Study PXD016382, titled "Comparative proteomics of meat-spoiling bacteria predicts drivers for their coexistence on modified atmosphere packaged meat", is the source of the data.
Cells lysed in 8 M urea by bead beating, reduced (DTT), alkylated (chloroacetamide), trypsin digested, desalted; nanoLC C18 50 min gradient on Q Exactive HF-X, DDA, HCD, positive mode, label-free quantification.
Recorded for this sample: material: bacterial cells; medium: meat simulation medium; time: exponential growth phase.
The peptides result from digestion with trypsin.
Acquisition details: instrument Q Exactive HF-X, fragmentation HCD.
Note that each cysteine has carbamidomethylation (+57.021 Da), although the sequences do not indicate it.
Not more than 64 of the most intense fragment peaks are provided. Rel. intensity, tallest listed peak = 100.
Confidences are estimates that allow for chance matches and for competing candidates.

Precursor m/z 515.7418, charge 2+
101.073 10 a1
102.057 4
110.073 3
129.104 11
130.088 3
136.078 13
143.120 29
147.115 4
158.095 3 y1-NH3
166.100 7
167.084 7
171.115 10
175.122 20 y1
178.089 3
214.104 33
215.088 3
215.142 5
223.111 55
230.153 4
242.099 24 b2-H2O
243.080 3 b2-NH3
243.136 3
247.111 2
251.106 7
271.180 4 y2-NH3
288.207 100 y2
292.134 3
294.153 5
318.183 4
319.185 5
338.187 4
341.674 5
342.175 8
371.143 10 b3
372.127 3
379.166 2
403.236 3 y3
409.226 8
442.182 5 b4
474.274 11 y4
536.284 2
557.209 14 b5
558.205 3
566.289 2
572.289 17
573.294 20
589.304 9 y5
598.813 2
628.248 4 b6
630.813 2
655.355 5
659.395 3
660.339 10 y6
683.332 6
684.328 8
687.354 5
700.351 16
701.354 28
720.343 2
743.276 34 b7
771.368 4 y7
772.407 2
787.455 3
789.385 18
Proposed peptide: QME(-h2o)ADADIR (0.35); alternatively something else (0.65)
Precursor neutral mass: 1029.469 Da